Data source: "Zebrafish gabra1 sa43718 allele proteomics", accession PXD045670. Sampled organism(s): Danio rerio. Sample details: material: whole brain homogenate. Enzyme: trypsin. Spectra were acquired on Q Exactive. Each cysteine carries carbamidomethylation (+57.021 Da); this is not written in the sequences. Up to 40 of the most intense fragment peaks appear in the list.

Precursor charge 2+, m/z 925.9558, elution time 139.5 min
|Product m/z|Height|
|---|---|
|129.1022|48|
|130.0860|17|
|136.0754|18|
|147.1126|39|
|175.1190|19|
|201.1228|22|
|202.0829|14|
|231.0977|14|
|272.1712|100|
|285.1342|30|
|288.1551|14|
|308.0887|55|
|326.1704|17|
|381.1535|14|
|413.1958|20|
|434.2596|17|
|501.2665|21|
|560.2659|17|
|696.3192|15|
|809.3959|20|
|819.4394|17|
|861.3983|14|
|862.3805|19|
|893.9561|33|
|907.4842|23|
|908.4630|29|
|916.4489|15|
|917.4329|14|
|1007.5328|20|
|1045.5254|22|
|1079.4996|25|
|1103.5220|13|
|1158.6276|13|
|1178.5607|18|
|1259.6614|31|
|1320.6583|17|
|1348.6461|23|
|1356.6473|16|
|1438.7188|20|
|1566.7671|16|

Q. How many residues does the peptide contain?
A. Its length is 17 residues.

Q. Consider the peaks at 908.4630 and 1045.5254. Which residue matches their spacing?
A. Gap of 137.0624 observed, consistent with residue mass 137.0589 for histidine (H).

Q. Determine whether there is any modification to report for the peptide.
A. Yes, it has oxidation on M4.

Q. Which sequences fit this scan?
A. NSGM(ox)SVTLHVLGEEAYK
Match probability: 99%

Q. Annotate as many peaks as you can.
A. 129.1022 = y1-H2O, 147.1126 = y1, 893.9561 = p-CH4SO²⁺, 1259.6614 = y11, 908.4630 = y8, 1045.5254 = y9, 809.3959 = y7, 136.0754 = imm. Y, 130.0860 = y1-NH3, 696.3192 = y6, 202.0829 = b2, 288.1551 = internal SVT, 917.4329 = p-NH3²⁺, 1158.6276 = y10

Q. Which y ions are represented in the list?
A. y1, y6, y7, y8, y9, y10 and y11.